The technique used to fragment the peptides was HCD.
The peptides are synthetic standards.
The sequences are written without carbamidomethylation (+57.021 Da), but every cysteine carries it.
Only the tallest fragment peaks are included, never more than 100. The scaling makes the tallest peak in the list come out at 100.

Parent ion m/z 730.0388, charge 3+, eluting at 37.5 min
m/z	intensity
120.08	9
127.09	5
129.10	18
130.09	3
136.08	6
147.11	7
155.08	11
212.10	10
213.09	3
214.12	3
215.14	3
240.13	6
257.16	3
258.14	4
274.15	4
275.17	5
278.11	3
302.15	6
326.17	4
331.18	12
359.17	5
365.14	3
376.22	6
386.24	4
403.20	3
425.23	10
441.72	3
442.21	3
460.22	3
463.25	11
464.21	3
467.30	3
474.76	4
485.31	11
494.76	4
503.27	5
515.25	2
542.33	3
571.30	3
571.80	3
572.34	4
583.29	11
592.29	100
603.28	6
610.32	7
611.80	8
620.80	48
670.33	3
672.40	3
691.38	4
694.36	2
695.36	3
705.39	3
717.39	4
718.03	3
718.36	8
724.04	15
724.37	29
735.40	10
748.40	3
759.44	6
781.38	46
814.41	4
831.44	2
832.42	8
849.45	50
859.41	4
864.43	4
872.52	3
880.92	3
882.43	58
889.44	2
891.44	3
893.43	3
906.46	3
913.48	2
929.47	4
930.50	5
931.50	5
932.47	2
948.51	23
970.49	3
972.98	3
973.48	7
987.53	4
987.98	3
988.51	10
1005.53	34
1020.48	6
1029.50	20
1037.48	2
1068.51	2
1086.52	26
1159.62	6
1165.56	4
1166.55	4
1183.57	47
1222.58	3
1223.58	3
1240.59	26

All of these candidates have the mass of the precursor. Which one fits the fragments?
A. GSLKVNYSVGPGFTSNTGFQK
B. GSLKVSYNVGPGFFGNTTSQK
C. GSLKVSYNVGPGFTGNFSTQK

Candidate C. In terms of matched b and y ions, the counts are 25 for A, 25 for B and 29 for C.

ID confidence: 0.99
Assigned peaks:
* 120.08 = imm. F
* 127.09 = int GP-CO
* 129.10 = y1-H2O
* 130.09 = y1-NH3
* 136.08 = imm. Y
* 147.11 = y1
* 155.08 = int GP
* 212.10 = int GPG
* 214.12 = int NV
* 240.13 = b3-H2O
* 257.16 = y2-H2O
* 258.14 = b3
* 275.17 = y2
* 278.11 = int YN
* 302.15 = int PGF
* 359.17 = int GPGF
* 365.14 = int SYN
* 376.22 = y3
* 386.24 = b4
* 403.20 = int PGFT
* 425.23 = b8 2+
* 441.72 = y8 2+
* 460.22 = int PGFTG
* 463.25 = y4
* 464.21 = int VSYN
* 467.30 = b5-H2O
* 474.76 = b9 2+
* 485.31 = b5
* 494.76 = b10-NH3 2+
* 503.27 = b10 2+
* 515.25 = y9 2+
* 571.30 = b12-H2O 2+
* 571.80 = b12-NH3 2+
* 572.34 = b6
* 583.29 = y11-H2O 2+
* 592.29 = y11 2+
* 610.32 = y5
* 611.80 = y12-H2O 2+
* 620.80 = y12 2+
* 670.33 = y13 2+
* 695.36 = b14-H2O 2+
* 717.39 = b7-H2O
* 724.04 = p-H2O 3+
* 724.37 = y6
* 735.40 = b7
* 781.38 = y7
* 831.44 = b8-H2O
* 832.42 = b8-NH3
* 849.45 = b8
* 864.43 = y8-H2O
* 882.43 = y8
* 893.43 = y17-NH3 2+
* 930.50 = b9-H2O
* 931.50 = b9-H2O M+1
* 948.51 = b9
* 987.53 = b10-H2O
* 988.51 = b10-NH3
* 1005.53 = b10
* 1029.50 = y9
* 1068.51 = y10-H2O
* 1086.52 = y10
* 1159.62 = b12
* 1165.56 = y11-H2O
* 1166.55 = y11-NH3
* 1183.57 = y11
* 1222.58 = y12-H2O
* 1223.58 = y12-H2O M+1
* 1240.59 = y12